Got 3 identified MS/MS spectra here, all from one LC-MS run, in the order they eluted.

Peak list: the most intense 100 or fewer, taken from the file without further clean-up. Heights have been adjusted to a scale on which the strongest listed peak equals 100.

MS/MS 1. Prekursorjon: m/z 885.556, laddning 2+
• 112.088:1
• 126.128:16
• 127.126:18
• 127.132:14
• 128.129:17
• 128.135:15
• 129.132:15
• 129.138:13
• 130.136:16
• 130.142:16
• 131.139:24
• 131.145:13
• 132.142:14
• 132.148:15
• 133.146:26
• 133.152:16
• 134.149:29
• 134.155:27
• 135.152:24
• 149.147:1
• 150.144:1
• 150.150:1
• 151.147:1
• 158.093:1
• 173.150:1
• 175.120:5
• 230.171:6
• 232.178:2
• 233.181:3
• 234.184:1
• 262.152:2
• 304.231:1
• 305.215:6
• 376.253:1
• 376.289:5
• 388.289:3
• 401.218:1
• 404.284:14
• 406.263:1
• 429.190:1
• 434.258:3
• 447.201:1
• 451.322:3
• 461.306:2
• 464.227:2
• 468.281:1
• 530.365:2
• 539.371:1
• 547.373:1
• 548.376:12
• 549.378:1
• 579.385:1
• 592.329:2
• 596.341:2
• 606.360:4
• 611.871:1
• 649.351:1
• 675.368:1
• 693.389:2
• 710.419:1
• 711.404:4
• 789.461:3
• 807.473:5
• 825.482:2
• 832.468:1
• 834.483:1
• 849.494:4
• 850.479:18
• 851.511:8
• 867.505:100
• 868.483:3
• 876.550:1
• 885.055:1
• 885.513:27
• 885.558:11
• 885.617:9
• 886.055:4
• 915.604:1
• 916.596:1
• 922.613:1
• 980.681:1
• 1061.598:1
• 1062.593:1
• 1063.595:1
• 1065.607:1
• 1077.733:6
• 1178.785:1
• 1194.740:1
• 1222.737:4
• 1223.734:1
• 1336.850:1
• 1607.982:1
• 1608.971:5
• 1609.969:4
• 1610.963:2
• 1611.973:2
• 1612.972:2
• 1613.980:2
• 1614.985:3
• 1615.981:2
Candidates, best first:
1. [TMTpro]-EGTTPK[TMTpro]PK[TMTpro] (confidence 0.90)
Organism: Mus musculus
Identified fragments:
m/z 134.149: tag reporter
m/z 134.155: tag reporter
m/z 133.146: tag reporter
m/z 135.152: tag reporter
m/z 131.139: tag reporter
m/z 127.126: tag reporter
m/z 128.129: tag reporter
m/z 130.142: tag reporter
m/z 133.152: tag reporter
m/z 130.136: tag reporter
m/z 126.128: tag reporter
m/z 132.148: tag reporter
m/z 129.132: tag reporter
m/z 128.135: tag reporter
m/z 127.132: tag reporter
m/z 132.142: tag reporter
m/z 131.145: tag reporter
m/z 129.138: tag reporter
m/z 548.376: y2+
m/z 885.558: p++
m/z 305.215: cleaved tag
m/z 1077.733: y4+
m/z 886.055: p++ isotope
m/z 1222.737: b6+
m/z 451.322: y1+
m/z 434.258: b1+
m/z 530.365: y2-H2O+
m/z 592.329: b3+
m/z 1223.734: b6+ isotope
m/z 539.371: y4++
m/z 1336.850: y7+
m/z 1194.740: a6+
m/z 1178.785: y5+
m/z 611.871: b6++
m/z 675.368: b4-H2O+
m/z 876.550: p-H2O++
m/z 549.378: y2+ isotope
m/z 406.263: a1+
m/z 980.681: y3+

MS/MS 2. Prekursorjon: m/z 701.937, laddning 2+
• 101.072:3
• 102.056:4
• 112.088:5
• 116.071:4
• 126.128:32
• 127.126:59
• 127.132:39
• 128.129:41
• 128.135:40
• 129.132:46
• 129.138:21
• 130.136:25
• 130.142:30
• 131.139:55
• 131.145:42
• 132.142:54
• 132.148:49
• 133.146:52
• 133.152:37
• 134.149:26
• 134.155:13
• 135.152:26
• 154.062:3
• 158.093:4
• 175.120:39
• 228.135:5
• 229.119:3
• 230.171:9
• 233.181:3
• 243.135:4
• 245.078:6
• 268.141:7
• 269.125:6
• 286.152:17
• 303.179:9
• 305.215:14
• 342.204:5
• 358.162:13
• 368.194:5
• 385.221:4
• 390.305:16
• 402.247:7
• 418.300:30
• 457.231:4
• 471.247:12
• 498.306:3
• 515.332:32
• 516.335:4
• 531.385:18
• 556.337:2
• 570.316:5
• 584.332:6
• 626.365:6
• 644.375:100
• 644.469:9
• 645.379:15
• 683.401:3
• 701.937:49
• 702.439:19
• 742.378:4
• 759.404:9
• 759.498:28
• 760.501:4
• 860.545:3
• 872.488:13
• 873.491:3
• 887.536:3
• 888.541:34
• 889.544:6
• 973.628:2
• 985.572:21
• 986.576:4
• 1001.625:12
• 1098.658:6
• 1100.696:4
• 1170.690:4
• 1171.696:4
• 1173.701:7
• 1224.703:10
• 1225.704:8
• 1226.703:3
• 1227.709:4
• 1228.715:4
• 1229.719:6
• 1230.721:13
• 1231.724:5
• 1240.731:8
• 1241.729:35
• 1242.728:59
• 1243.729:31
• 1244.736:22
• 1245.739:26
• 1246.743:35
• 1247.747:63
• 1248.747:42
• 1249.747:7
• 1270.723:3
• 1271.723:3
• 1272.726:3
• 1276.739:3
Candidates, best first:
1. [TMTpro]-IILDELVQR (confidence 0.99)
Identified fragments:
m/z 644.375: y5+
m/z 127.126: tag reporter
m/z 131.139: tag reporter
m/z 132.142: tag reporter
m/z 133.146: tag reporter
m/z 132.148: tag reporter
m/z 701.937: p++
m/z 129.132: tag reporter
m/z 131.145: tag reporter
m/z 128.129: tag reporter
m/z 128.135: tag reporter
m/z 175.120: y1+
m/z 127.132: tag reporter
m/z 133.152: tag reporter
m/z 888.541: b5+
m/z 126.128: tag reporter
m/z 515.332: y4+
m/z 418.300: b1+
m/z 130.142: tag reporter
m/z 759.498: b4+
m/z 135.152: tag reporter
m/z 134.149: tag reporter
m/z 130.136: tag reporter
m/z 985.572: y8+
m/z 129.138: tag reporter
m/z 702.439: p++ isotope
m/z 531.385: b2+
m/z 286.152: y2-NH3+
m/z 390.305: a1+
m/z 645.379: y5+ isotope
m/z 305.215: cleaved tag
m/z 358.162: internal LDE
m/z 134.155: tag reporter
m/z 872.488: y7+
m/z 1001.625: b6+
m/z 471.247: internal ILDE
m/z 759.404: y6+
m/z 303.179: y2+
m/z 644.469: b3+
m/z 402.247: y3+
m/z 626.365: y5-H2O+
m/z 245.078: internal DE
m/z 889.544: b5+ isotope
m/z 112.088: R-NH3 immonium
m/z 342.204: internal ILD
m/z 228.135: internal VQ
m/z 457.231: internal DELV
m/z 1100.696: b7+
m/z 385.221: y3-NH3+
m/z 986.576: y8+ isotope
m/z 742.378: y6-NH3+
m/z 760.501: b4+ isotope
m/z 102.056: E immonium
m/z 158.093: y1-NH3+
m/z 243.135: internal EL
m/z 516.335: y4+ isotope
m/z 101.072: Q immonium
m/z 229.119: internal LD
m/z 498.306: y4-NH3+
m/z 873.491: y7+ isotope
m/z 860.545: a5+
m/z 973.628: a6+

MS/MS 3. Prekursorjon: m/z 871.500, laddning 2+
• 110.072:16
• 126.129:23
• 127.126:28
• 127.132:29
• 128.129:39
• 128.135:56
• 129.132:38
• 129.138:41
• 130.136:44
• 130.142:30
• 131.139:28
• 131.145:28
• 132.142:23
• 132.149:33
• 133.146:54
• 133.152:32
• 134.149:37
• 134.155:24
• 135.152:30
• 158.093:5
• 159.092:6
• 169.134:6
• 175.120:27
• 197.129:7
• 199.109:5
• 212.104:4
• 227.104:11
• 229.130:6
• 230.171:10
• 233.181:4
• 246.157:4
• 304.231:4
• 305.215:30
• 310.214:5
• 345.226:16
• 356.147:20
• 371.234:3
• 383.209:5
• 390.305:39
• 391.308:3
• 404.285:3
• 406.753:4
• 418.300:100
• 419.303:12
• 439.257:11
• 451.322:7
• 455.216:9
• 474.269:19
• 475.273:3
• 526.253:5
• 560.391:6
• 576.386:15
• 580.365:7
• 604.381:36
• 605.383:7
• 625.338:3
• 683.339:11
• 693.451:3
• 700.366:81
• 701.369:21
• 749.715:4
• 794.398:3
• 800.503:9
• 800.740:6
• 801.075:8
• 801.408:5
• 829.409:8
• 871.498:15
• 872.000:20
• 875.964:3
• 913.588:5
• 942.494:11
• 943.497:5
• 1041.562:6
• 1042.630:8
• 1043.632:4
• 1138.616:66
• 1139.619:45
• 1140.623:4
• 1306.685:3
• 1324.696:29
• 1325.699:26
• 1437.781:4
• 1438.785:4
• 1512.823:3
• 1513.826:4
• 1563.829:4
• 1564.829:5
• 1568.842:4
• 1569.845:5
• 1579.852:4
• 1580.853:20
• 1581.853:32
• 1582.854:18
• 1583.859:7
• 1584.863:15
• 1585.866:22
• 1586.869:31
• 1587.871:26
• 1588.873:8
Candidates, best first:
1. [TMTpro]-LWPVLEPEEVAR (confidence 0.99)
Organism: Mus musculus
Identified fragments:
m/z 418.300: b1+
m/z 700.366: y6+
m/z 1138.616: y10+
m/z 128.135: tag reporter
m/z 133.146: tag reporter
m/z 1139.619: y10+ isotope
m/z 130.136: tag reporter
m/z 129.138: tag reporter
m/z 128.129: tag reporter
m/z 390.305: a1+
m/z 129.132: tag reporter
m/z 134.149: tag reporter
m/z 604.381: b2+
m/z 132.149: tag reporter
m/z 133.152: tag reporter
m/z 130.142: tag reporter
m/z 135.152: tag reporter
m/z 305.215: cleaved tag
m/z 127.132: tag reporter
m/z 1324.696: y11+
m/z 127.126: tag reporter
m/z 131.139: tag reporter
m/z 131.145: tag reporter
m/z 175.120: y1+
m/z 1325.699: y11+ isotope
m/z 134.155: tag reporter
m/z 132.142: tag reporter
m/z 126.129: tag reporter
m/z 701.369: y6+ isotope
m/z 356.147: internal EPE
m/z 872.000: p++ isotope
m/z 474.269: y4+
m/z 345.226: y3+
m/z 576.386: a2+
m/z 871.498: p++
m/z 419.303: b1+ isotope
m/z 942.494: y8+
m/z 683.339: y6-NH3+
m/z 227.104: internal EP
m/z 439.257: internal PVLE
m/z 800.503: b4+
m/z 455.216: internal PEEV
m/z 829.409: y7+
m/z 1042.630: b6+
m/z 197.129: internal PV
m/z 605.383: b2+ isotope
m/z 1041.562: y9+
m/z 229.130: y2-NH3+
m/z 169.134: internal PV-CO
m/z 159.092: W immonium
m/z 913.588: b5+
m/z 310.214: internal PVL
m/z 383.209: internal WPV
m/z 199.109: internal EP-CO
m/z 526.253: internal PEEVA
m/z 158.093: y1-NH3+
m/z 943.497: y8+ isotope
m/z 246.157: y2+
m/z 1140.623: y10+ 2nd isotope
m/z 1043.632: b6+ isotope
m/z 391.308: a1+ isotope
m/z 475.273: y4+ isotope
m/z 1306.685: y11-H2O+

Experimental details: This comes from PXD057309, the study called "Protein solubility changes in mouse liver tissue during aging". Source species: Mus musculus. Sample conditions: run type: fraction series; material: liver; fraction: 48. The enzyme used for digestion was trypsin. Run on Orbitrap Exploris 480, fragmented with HCD.